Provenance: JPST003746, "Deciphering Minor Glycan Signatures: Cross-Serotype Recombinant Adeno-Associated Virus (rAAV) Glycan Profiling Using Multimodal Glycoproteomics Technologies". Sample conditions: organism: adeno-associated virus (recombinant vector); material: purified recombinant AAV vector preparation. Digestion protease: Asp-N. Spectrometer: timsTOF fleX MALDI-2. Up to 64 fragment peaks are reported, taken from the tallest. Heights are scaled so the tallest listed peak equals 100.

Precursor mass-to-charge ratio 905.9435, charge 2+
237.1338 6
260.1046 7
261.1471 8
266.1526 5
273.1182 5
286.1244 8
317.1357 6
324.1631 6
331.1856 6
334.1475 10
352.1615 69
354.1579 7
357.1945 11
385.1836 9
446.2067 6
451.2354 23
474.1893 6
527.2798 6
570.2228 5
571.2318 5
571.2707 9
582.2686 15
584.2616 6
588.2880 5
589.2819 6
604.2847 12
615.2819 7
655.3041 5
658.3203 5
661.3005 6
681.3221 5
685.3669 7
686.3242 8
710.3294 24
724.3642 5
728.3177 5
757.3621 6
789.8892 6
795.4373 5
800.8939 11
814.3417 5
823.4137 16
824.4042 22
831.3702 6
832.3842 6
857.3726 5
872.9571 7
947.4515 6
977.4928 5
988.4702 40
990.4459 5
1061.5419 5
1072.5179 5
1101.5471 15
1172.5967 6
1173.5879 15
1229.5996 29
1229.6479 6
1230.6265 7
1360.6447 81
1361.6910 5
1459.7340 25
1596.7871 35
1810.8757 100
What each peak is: y4 = 604.28, y8 = 988.47, y9 = 1101.55, y10 = 1172.60, y11 = 1229.60, y12 = 1360.64, y13 = 1459.73, y14 = 1596.79, b3 = 352.16, b4 = 451.24, b5 = 582.27, b7 = 710.33, b8 = 823.41, b10 = 977.49, y2-NH3 = 273.12, y5-NH3 = 686.32, y14-H2O 2+ = 789.89, b3-H2O = 334.15, a3 = 324.16, precursor = 1810.88, int VH = 237.13, int MGA = 260.10, int PGM = 286.12, int PGMVW = 571.27
Proposed peptide: DVHVMGALPGMVWQDR
ID confidence: 99%
PTMs: none
Molecular formula: C79H123N23O22S2
Calculated mass: 1809.8654 Da
Precursor error: +3.9 ppm
Explained intensity: 67%
Bond coverage: 9 of 15
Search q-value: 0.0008
Precursor neutral mass: 1809.872 Da